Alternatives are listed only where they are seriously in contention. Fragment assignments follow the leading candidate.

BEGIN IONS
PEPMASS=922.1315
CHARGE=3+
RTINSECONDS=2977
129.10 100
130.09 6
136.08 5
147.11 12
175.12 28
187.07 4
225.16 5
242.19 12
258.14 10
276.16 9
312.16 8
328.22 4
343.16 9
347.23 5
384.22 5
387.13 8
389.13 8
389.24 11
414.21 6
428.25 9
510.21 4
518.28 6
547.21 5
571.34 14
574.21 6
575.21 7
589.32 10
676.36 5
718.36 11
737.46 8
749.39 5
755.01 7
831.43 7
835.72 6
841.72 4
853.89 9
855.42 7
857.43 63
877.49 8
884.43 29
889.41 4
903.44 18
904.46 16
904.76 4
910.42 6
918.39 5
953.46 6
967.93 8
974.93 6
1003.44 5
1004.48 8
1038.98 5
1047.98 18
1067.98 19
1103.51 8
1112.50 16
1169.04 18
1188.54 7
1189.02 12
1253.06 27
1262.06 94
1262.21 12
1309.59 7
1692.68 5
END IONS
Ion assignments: 147.11 is y1 +K, 276.16 is y2 +E, 389.24 is y3 +L, 518.28 is y4 +E, 589.32 is y5 +A, 718.36 is y6 +E, 831.43 is y7 +L, 1004.48 is y17^2, 884.43 is y23^3, 242.19 is b2 +LK, 428.25 is b4 +GE, 855.42 is b15^2, 129.10 is y1-H2O, 130.09 is y1-NH3, 258.14 is y2-H2O, 1103.51 is y19-H2O^2, 225.16 is b2-NH3, 414.21 is b8-NH3^2
Sequence: LKGELESSDQVREHTSHLEAELEK
Estimated probability: 90%
Modified residues: none; Formula: C116H190N34O44; Calculated mass: 2763.3675 Da; Error: +1.9 ppm; Explained intensity: 32%; Protein: Ribosome-binding protein 1 (RRBP1, Q9P2E9); Residues: 1184-1207; Measured neutral mass: 2763.373 Da; Residues the ladder does not order: G3-E4, L5-S7, S8-T15, S16-H17

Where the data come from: The sample was taken from Homo sapiens. Conditions of this sample: clinical group: histologically normal; time: fetal; material: liver; extract: basic reversed-phase peptide fractionation; method: basic reversed-phase fractionation, LTQ Orbitrap Elite; fraction: 33. For digestion, trypsin was used. Fragmentation used: HCD.